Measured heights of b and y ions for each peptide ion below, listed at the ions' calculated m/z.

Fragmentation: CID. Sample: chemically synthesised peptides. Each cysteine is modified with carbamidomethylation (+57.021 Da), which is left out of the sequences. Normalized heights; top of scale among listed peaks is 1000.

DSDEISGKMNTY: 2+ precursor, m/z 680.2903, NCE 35
182.081, 1 = y1
203.066, 10 = b2
283.129, 113 = y2
318.093, 58 = b3
397.172, 29 = y3
416.688, 1 = b8^2
447.136, 355 = b4
457.226, 3 = y8^2
482.208, 12 = b9^2
521.747, 4 = y9^2
528.212, 78 = y4
539.229, 17 = b10^2
560.220, 636 = b5
579.261, 25 = y10^2
589.753, 741 = b11^2
622.777, 10 = y11^2
647.252, 253 = b6
656.307, 59 = y5
704.273, 55 = b7
713.329, 394 = y6
800.361, 1000 = y7
832.368, 159 = b8
913.445, 224 = y8
963.409, 190 = b9
1042.487, 38 = y9
1077.452, 228 = b10
1157.514, 18 = y10
1178.499, 181 = b11

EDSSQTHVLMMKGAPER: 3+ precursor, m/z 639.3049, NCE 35
175.119, 1 = y1
201.111, 9 = y3^2
245.077, 27 = b2
265.140, 8 = y5^2
304.162, 6 = y2
329.188, 75 = y6^2
332.109, 18 = b3
393.157, 7 = b7^2
394.708, 97 = y7^2
401.214, 136 = y3
419.141, 15 = b4
442.691, 8 = b8^2
460.228, 197 = y8^2
472.251, 77 = y4
499.233, 28 = b9^2
516.770, 211 = y9^2
529.273, 1000 = y5
547.199, 38 = b5
566.304, 198 = y10^2
630.273, 277 = b11^2
634.834, 65 = y11^2
648.247, 7 = b6
657.368, 155 = y6
685.358, 483 = y12^2
694.321, 30 = b12^2
722.832, 12 = b13^2
749.387, 239 = y13^2
758.350, 41 = b14^2
785.306, 16 = b7
788.408, 80 = y7
792.903, 219 = y14^2
836.419, 346 = y15^2
871.398, 74 = b16^2
884.374, 49 = b8
893.932, 43 = y16^2
919.449, 46 = y8
997.458, 47 = b9
1032.533, 61 = y9
1128.499, 32 = b10
1131.601, 22 = y10
1259.539, 60 = b11
1268.660, 1 = y11
1369.708, 4 = y12
1497.766, 2 = y13
1515.693, 1 = b14

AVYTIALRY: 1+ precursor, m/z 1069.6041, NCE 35
334.176, 30 = b3
338.182, 34 = y2
435.224, 160 = b4
451.266, 48 = y3
522.303, 76 = y4
548.308, 75 = b5
619.345, 209 = b6
635.388, 91 = y5
732.429, 72 = b7
736.435, 89 = y6
888.530, 1000 = b8
899.499, 61 = y7
998.567, 21 = y8

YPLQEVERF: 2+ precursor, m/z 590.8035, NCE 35
166.086, 1 = y1
261.123, 113 = b2
275.653, 3 = y4^2
322.187, 105 = y2
340.174, 15 = y5^2
374.207, 69 = b3
404.203, 21 = y6^2
451.230, 131 = y3
460.745, 65 = y7^2
502.266, 88 = b4
508.264, 280 = b8^2
509.272, 1000 = y8^2
550.298, 220 = y4
631.309, 61 = b5
679.341, 478 = y5
730.377, 25 = b6
807.400, 463 = y6
859.420, 40 = b7
920.484, 388 = y7
1015.521, 11 = b8
1017.536, 88 = y8

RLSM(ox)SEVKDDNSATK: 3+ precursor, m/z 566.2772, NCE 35
248.160, 62 = y2
270.192, 12 = b2
296.150, 16 = b5^2
318.153, 6 = y6^2
319.198, 31 = y3
357.224, 23 = b3
360.671, 30 = b6^2
406.230, 17 = y4
410.205, 11 = b7^2
439.714, 315 = y8^2
474.253, 15 = b8^2
489.249, 1000 = y9^2
504.260, 105 = b4
520.273, 247 = y5
531.766, 236 = b9^2
553.770, 59 = y10^2
589.280, 279 = b10^2
591.292, 86 = b5
597.286, 19 = y11^2
635.299, 177 = y6
646.301, 45 = b11^2
670.804, 13 = y12^2
689.817, 26 = b12^2
714.320, 44 = y13^2
720.334, 749 = b6
725.336, 73 = b13^2
750.326, 775 = y7
775.859, 60 = b14^2
819.403, 640 = b7
878.421, 217 = y8
947.498, 35 = b8
977.490, 73 = y9
1062.525, 6 = b9
1106.532, 3 = y10
1177.552, 6 = b10
1193.564, 3 = y11
1340.600, 1 = y12

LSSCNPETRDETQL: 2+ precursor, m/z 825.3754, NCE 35
260.160, 34 = y2
288.155, 2 = b3
361.208, 66 = y3
448.186, 17 = b4
490.251, 9 = y4
496.238, 2 = y8^2
523.240, 4 = b9^2
562.229, 96 = b5
580.754, 20 = b10^2
601.786, 14 = y10^2
605.278, 21 = y5
645.275, 101 = b11^2
681.801, 78 = y11^2
695.799, 134 = b12^2
725.317, 222 = y12^2
759.828, 1000 = b13^2
761.379, 162 = y6
768.833, 100 = y13^2
788.324, 48 = b7
862.427, 116 = y7
889.372, 26 = b8
991.469, 28 = y8
1045.473, 112 = b9
1088.522, 502 = y9
1160.500, 94 = b10
1202.565, 120 = y10
1289.543, 306 = b11
1362.595, 16 = y11
1390.590, 285 = b12
1449.627, 17 = y12
1518.649, 1 = b13
1536.659, 2 = y13

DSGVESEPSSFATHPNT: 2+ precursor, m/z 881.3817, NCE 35
260.088, 4 = b3
331.161, 59 = y3
359.156, 29 = b4
437.706, 1 = y8^2
468.220, 23 = y4
481.222, 1 = y9^2
488.199, 63 = b5
569.268, 43 = y5
575.231, 36 = b6
594.270, 2 = y11^2
640.305, 119 = y6
702.307, 12 = y13^2
704.273, 293 = b7
716.305, 1 = b14^2
751.842, 11 = y14^2
764.831, 2 = b15^2
780.352, 32 = y15^2
787.373, 57 = y7
801.326, 11 = b8
821.853, 49 = b16^2
823.868, 8 = y16^2
874.405, 13 = y8
888.358, 3 = b9
961.437, 23 = y9
975.390, 24 = b10
1058.490, 1000 = y10
1122.459, 56 = b11
1187.533, 94 = y11
1193.496, 26 = b12
1274.565, 160 = y12
1294.543, 22 = b13
1403.607, 107 = y13
1431.602, 42 = b14
1502.676, 1 = y14
1528.655, 1 = b15
1559.697, 1 = y15
1642.698, 1 = b16